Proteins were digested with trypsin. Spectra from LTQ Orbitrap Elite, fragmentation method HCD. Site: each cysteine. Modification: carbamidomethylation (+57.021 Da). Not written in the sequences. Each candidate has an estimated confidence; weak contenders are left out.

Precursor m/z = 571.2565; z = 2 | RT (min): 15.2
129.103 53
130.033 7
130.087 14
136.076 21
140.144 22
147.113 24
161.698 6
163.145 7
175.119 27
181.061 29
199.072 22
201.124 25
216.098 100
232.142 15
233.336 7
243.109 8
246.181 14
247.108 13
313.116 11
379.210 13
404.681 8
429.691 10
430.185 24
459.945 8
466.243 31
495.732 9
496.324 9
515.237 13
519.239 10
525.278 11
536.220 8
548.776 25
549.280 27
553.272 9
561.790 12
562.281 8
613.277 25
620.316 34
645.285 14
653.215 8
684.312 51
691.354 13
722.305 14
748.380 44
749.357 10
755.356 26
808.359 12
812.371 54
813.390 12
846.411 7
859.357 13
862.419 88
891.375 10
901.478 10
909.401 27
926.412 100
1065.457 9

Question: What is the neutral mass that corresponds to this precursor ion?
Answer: The value is 1140.498 Da, the product of (m/z − 1.00728) and 2.

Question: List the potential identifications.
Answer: SQNGAAM[Oxidation]SFGR
Match probability: 99%
Also possible: n/a

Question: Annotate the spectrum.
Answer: y1 175.119, b2-NH3 199.072, b2 216.098, y2 232.142, int(QN) 243.109, b3-NH3 313.116, y3 379.210, y4 466.243, y5-CH4SO 549.280, y5 613.277, y6-CH4SO 620.316, y6 684.312, y7-CH4SO 691.354, y8-CH4SO 748.380, y7 755.356, y8 812.371, y9-CH4SO 862.419, y9-NH3 909.401, y9 926.412